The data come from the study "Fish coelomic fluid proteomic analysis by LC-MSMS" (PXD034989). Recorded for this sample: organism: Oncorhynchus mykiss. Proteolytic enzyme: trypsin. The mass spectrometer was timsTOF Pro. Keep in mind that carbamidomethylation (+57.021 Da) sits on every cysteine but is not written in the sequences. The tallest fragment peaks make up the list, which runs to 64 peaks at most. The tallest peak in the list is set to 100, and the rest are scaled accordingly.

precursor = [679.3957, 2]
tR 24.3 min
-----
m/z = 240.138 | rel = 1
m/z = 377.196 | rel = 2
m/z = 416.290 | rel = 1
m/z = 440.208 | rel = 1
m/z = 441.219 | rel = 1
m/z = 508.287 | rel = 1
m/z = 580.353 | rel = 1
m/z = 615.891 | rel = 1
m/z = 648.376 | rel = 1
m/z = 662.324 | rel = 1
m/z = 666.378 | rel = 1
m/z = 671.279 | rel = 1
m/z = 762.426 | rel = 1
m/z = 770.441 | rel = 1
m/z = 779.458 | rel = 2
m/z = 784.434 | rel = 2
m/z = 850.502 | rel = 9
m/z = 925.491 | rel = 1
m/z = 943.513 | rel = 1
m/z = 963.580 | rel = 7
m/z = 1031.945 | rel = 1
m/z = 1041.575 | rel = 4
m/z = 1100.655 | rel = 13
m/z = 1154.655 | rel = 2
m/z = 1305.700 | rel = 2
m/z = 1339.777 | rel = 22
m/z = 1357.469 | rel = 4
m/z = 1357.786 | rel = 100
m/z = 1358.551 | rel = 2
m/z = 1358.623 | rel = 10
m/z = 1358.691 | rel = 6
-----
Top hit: EKHIALSYVIGK
Est. probability: 99%
Modified residues: none; Formula: C63H104N16O17; Monoisotopic mass: 1356.7765 Da; Mass error: +0.2 ppm; Share of listed intensity explained: 72%; Bond coverage: 8 of 11; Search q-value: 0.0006; Stretches of unproven order: E1-K2, S7-Y8, G11-K12
Explained peaks: 240.138 is b2-H2O; 377.196 is b3-H2O; 416.290 is y4; 508.287 is b4; 648.376 is y6-H2O; 666.378 is y6; 762.426 is b7-NH3; 779.458 is y7; 850.502 is y8; 925.491 is b8-NH3; 963.580 is y9; 1041.575 is b9; 1100.655 is y10; 1154.655 is b10; 1357.786 is precursor